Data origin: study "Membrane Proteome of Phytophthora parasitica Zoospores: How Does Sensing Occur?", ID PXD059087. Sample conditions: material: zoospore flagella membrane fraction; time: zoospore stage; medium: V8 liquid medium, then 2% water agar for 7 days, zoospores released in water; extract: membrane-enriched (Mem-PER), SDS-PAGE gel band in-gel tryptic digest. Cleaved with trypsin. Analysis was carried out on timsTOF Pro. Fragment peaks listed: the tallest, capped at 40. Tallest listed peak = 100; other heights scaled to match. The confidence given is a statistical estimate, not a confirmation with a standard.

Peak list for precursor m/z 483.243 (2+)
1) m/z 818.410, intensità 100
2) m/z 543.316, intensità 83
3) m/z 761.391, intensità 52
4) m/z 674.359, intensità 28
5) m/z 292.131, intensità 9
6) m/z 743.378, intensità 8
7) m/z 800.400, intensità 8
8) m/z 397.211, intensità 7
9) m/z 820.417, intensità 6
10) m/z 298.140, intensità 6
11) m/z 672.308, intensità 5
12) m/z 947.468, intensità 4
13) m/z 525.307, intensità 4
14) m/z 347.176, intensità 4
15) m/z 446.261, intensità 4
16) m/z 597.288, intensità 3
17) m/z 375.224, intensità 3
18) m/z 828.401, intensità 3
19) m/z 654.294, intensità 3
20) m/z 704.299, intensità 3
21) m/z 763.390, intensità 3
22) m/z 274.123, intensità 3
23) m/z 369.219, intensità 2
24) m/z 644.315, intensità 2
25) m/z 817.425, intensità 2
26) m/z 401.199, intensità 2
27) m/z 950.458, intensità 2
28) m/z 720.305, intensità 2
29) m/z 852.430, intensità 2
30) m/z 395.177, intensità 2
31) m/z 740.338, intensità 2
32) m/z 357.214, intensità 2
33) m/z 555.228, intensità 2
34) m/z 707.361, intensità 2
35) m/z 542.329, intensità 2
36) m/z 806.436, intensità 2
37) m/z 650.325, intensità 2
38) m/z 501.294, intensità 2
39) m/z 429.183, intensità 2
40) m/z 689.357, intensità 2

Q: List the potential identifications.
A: FGSMPAQ[Deamidated]VK, confident

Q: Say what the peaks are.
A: 375.224 -> y3 +Q[Deamidated]VK; 446.261 -> y4 +A; 543.316 -> y5 +P; 674.359 -> y6 +M; 761.391 -> y7 +S; 818.410 -> y8 +G; 292.131 -> b3 +FGS; 720.305 -> b7; 357.214 -> y3-H2O; 743.378 -> y7-H2O; 800.400 -> y8-H2O; 401.199 -> y8-NH3^2+; 274.123 -> b3-H2O; 298.140 -> int(PAQ[Deamidated]); 397.211 -> int(PAQ[Deamidated]V); 429.183 -> int(MPAQ[Deamidated])

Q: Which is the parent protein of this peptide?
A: Flavoprotein YCP4 (AM587_10016626, A0A0W8D2L9), residues 740 to 748; the same sequence is also encoded elsewhere (other genes: 6).

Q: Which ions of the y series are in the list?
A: y3, y4, y5, y6, y7 and y8.

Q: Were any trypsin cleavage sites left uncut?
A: No.

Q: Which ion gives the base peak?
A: The peak at m/z 818.410 comes from y8, that is, the last 8 residues (GSMPAQVK), charge 1+.